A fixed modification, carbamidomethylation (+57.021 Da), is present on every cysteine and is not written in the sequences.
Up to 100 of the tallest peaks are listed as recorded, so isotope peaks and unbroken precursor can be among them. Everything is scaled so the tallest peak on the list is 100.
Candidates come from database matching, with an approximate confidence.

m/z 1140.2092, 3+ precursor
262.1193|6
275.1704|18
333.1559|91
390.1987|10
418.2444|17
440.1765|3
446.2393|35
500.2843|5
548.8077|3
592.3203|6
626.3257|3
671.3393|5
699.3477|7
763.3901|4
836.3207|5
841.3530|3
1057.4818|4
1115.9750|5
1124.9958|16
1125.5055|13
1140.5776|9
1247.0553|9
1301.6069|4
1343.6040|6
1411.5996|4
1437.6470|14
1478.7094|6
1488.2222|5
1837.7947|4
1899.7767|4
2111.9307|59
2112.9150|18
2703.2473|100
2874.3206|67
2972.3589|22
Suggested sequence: AFNIVGNPLMLHPDFAGGRPTMFVCGNDDGAK (very likely, 90%)
Mods: only the fixed ones | Precursor error: +0.0 ppm | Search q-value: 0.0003 | Stretches of unproven order: A1-N3, G6-N7, P8-L9, M10-L11, P13-R19, P20-V24, C25-D28, G30-K32
Ion assignments: 262.1193 [int(FN)], 275.1704 [y3+], 333.1559 [b3+], 390.1987 [y4+], 418.2444 [a4+], 446.2393 [b4+], 699.3477 [b7-NH3+], 836.3207 [y8+], 1124.9958 [y21++], 1125.5055 [y21++ M+1], 1247.0553 [y23++], 1343.6040 [y25-NH3++], 1411.5996 [y13+], 1437.6470 [y27++], 2111.9307 [y20+], 2703.2473 [y25+], 2874.3206 [y27+]

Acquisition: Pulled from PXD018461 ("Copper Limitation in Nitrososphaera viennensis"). Species sampled: Nitrososphaera viennensis EN76. Protease used: trypsin. Instrument of acquisition: Q Exactive Plus. Fragments with a clear isotope pattern were recalculated as singly charged ions.